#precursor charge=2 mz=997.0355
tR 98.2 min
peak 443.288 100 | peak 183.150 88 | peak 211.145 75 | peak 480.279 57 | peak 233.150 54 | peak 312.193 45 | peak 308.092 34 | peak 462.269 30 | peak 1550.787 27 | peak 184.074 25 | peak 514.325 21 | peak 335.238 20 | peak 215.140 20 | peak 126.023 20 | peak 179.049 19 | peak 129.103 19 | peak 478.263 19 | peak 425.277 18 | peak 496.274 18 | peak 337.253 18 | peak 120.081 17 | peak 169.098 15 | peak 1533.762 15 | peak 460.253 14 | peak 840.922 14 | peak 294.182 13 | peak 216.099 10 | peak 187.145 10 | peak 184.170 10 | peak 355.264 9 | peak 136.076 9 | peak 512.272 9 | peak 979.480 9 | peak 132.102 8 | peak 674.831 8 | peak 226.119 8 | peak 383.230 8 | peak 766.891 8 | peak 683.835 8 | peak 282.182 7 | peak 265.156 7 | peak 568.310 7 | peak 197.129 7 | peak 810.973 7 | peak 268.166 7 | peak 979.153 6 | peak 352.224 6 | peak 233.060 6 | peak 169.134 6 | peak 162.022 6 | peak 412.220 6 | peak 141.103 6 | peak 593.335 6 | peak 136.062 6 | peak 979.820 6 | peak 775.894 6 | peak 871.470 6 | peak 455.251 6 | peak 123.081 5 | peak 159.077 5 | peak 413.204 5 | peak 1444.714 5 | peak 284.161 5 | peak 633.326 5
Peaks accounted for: y1 +L = 132.102 | y2 +T = 233.150 | y4 +PI = 443.288 | y5 +A = 514.325 | b2 +QS = 216.099 | b13(2+) = 683.835 | b15 +LA = 1550.787 | b15(2+) = 775.894 | y2-H2O = 215.140 | y4-H2O = 425.277 | b4-H2O = 412.220 | b4-NH3 = 413.204 | b5-NH3 = 512.272 | b13-H2O(2+) = 674.831 | b15-NH3 = 1533.762 | b15-H2O(2+) = 766.891 | int(LAP) = 282.182 | int(PIT-H2O) = 294.182 | int(PIT) = 312.193 | int(APIT) = 383.230
Top hit: QSTLVIAEHANDSLAPITL (0.90)
Modifications: none
Formula: C87H145N23O30
Precursor mass error: +1.8 ppm
Explained intensity: 37%
Bonds covered: 6 of 18
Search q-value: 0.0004
From protein: Electron transfer flavoprotein subunit alpha, mitochondrial (Etfa, Q99LC5)
Position in protein: 20-38
Precursor neutral mass: 1992.056 Da
Stretches of unproven order: Q1-S2, T3-S13, P16-I17

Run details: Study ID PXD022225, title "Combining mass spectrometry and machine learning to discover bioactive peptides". Sample source (organism): Mus musculus. No protease was used to prepare these peptides. Note that fragmentation was by HCD.